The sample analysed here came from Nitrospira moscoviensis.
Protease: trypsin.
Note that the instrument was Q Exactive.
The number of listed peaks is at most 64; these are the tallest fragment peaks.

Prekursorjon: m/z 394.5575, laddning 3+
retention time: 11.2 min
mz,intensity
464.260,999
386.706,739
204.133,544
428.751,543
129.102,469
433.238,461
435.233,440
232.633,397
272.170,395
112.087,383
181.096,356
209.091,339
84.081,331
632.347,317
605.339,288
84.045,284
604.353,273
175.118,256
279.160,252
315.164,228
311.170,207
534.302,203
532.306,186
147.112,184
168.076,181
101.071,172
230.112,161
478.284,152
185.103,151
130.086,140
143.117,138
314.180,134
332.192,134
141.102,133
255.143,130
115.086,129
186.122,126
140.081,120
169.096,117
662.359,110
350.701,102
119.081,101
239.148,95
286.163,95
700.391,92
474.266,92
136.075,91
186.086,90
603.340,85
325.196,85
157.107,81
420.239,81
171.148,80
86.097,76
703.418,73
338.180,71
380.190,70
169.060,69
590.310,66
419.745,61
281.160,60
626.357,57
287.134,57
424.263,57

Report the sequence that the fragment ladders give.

The neutral mass of the precursor (m/z 394.5575, 3+) is 1180.651 Da.

With water plus a proton (19.018) as the starting point, the y ladder from the C-terminus reads:
y1 147.112: +128.094 = K
y2 204.133: +57.021 = G
y3 332.192: +128.059 = Q
y4 433.238: +101.046 = T
y5 532.306: +99.068 = V
y6 603.340: +71.034 = A
y7 700.391: +97.051 = P
Step from the final y ion to the whole peptide (MH+): 481.27 = a gap, not read here

These steps get as far as [481.27 Da]PAVTQGK, leaving the gaps open.

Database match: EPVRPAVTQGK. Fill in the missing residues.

EPVR weighs 481.265, for the gap of 481.27.
Its calculated mass is 1180.656 Da, and the precursor gives 1180.651.

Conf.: near certain, 99%
Peak annotations: Imm-E-H2O 84.045; Imm-K-NH3 84.081; Imm-Q 101.071; Imm-R-NH3 112.087; y1-H2O+ 129.102; y1-NH3+ 130.086; y1+ 147.112; y2-H2O+ 186.122; y2+ 204.133; b2-H2O+ 209.091; b4-H2O++ 232.633; b5-H2O++ 281.160; int TQG 287.134; y3-H2O+ 314.180; y3-NH3+ 315.164; int RPA 325.196; y3+ 332.192; y7++ 350.701; y8-H2O++ 419.745; y8-NH3++ 420.239; int VRPA 424.263; y8++ 428.751; y4+ 433.238; b4-H2O+ 464.260; y9++ 478.284; y5+ 532.306; y6+ 603.340; b6-H2O+ 632.347; y7+ 700.391